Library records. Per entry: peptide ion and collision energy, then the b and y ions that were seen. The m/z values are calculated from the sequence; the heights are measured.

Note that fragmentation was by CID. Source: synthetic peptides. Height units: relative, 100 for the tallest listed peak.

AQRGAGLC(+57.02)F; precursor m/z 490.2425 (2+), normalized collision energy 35
166.086 41 y1
200.103 6 b2
207.116 1 b4++
271.146 2 b6++
326.117 80 y2
327.688 5 b7++
356.204 12 b3
407.703 99 b8++
413.226 6 b4
439.201 25 y3
454.724 15 y8++
484.263 22 b5
496.222 1 y4
541.284 7 b6
567.260 6 y5
624.281 8 y6
654.368 100 b7
780.382 27 y7
814.399 41 b8
908.441 1 y8

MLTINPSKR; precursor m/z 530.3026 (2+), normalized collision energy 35
175.119 27 y1
244.153 4 y4++
245.132 14 b2
301.174 9 y5++
303.214 6 y2
346.180 26 b3
390.246 6 y3
408.240 100 y7++
443.247 10 b8++
459.264 9 b4
464.782 35 y8++
487.299 71 y4
573.307 6 b5
601.342 91 y5
670.359 3 b6
714.426 38 y6
757.391 3 b7
815.473 87 y7
885.486 14 b8
928.557 7 y8

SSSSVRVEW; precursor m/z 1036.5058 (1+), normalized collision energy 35
334.140 1 y2
349.135 1 b4
433.208 1 y3
448.204 4 b5
589.309 4 y4
604.305 33 b6
688.378 8 y5
703.373 11 b7
775.410 6 y6
832.416 100 b8
862.442 6 y7
949.474 2 y8

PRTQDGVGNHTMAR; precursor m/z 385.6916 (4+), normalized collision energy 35
127.584 1 b2++
175.119 3 y1
178.108 1 b3++
189.102 1 y3++
239.626 1 y4++
242.137 4 b4++
246.156 4 y2
254.161 4 b2
262.794 1 y7+++
295.817 1 y8+++
299.651 19 b5++
308.155 51 y5++
328.162 6 b6++
353.166 3 y10+++
354.841 10 b10+++
355.209 10 b3
365.177 9 y6++
377.197 100 y3
393.687 16 y7++
429.535 4 y12+++
432.203 1 b12+++
443.222 8 y8++
463.228 8 b9++
471.732 10 y9++
478.244 9 y4
481.569 4 y13+++
483.267 3 b4
529.246 10 y10++
531.757 1 b10++
582.281 1 b11++
598.294 4 b5
615.303 1 y5
643.799 1 y12++
655.316 7 b6
729.346 1 y6
754.384 1 b7
786.368 1 y7